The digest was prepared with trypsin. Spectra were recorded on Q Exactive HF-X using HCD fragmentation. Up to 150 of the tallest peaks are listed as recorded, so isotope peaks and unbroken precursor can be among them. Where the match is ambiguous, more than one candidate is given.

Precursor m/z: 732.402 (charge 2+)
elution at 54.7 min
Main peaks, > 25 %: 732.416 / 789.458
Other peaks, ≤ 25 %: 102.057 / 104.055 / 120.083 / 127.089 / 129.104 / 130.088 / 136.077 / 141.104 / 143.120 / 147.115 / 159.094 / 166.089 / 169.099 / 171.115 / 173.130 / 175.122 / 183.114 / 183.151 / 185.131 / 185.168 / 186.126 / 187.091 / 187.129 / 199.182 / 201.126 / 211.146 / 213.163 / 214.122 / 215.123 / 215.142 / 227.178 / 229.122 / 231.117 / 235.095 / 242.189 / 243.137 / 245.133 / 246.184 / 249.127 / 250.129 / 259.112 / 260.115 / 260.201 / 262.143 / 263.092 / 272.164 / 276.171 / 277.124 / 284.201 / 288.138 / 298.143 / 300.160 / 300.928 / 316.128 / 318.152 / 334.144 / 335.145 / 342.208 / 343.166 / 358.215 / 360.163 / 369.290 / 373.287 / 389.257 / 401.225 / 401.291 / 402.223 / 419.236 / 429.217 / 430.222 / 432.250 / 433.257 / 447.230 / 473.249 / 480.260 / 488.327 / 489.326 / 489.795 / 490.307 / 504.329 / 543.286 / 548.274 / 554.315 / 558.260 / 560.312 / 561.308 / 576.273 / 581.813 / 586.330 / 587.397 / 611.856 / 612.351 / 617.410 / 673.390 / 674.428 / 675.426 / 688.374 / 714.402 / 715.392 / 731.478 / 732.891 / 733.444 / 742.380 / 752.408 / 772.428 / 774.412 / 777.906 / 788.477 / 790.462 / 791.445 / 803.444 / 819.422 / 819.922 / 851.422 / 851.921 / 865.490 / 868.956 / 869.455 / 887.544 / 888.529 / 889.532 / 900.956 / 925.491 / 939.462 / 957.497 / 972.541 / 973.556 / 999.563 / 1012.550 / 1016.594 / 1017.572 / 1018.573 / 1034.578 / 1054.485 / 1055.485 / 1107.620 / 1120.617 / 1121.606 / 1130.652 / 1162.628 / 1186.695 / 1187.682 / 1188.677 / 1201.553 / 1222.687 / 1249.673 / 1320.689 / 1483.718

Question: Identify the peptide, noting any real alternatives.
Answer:
1. EFGLEVN[Deamidated]SVVITR [confident, 99%]

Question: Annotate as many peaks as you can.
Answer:
- 102.057: a1
- 120.083: imm. F
- 143.120: internal-GL-CO
- 171.115: internal-GL
- 175.122: y1
- 185.168: internal-VI-CO
- 201.126: internal-EV-CO
- 213.163: internal-VI
- 215.142: internal-IT
- 229.122: internal-EV
- 243.137: internal-LE
- 249.127: a2
- 250.129: a2 isotope
- 259.112: b2-H2O
- 260.115: b2-H2O isotope
- 276.171: y2
- 277.124: b2
- 300.160: internal-GLE
- 334.144: b3
- 335.145: b3 isotope
- 342.208: internal-LEV
- 389.257: y3
- 419.236: a4
- 429.217: b4-H2O
- 430.222: b4-H2O isotope
- 447.230: b4
- 488.327: y4
- 558.260: b5-H2O
- 576.273: b5
- 587.397: y5
- 674.428: y6
- 675.426: y6 isotope
- 772.428: y7-NH3
- 789.458: y7
- 790.462: y7 isotope
- 888.529: y8
- 889.532: y8 isotope
- 999.563: y9-H2O
- 1017.572: y9
- 1018.573: y9 isotope
- 1130.652: y10
- 1187.682: y11
- 1188.677: y11 isotope

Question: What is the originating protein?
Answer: DUF1846 domain-containing protein (BTBSAS_50129, A0A1D2LNM7, Brochothrix thermosphacta), residues 103 to 115.

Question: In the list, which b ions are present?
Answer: b2, b3, b4 and b5.